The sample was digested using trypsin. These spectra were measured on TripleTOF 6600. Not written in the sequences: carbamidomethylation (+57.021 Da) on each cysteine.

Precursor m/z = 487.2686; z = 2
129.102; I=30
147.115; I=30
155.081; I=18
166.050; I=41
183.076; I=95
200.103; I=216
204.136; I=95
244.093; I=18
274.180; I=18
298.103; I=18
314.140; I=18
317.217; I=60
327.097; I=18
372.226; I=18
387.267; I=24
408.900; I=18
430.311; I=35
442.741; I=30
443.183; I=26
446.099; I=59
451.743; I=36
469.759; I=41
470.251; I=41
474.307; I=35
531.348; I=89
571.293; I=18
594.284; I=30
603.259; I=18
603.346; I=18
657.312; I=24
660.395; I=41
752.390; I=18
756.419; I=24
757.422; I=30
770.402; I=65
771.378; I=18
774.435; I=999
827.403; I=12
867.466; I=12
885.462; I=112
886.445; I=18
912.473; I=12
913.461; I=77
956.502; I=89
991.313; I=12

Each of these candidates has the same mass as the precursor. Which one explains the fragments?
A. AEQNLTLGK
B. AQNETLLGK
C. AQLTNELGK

B
Per candidate, the matched b and y ions number 8 for A, 13 for B and 8 for C.

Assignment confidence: high, 99%
Assignments: 129.102 y1-H2O | 147.115 y1 | 183.076 b2-NH3 | 200.103 b2 | 204.136 y2 | 244.093 int(NE) | 314.140 b3 | 317.217 y3 | 430.311 y4 | 442.741 y8-H2O 2+ | 443.183 b4 | 451.743 y8 2+ | 531.348 y5 | 657.312 b6 | 660.395 y6 | 752.390 b7-H2O | 756.419 y7-H2O | 757.422 y7-NH3 | 770.402 b7 | 774.435 y7 | 885.462 y8-NH3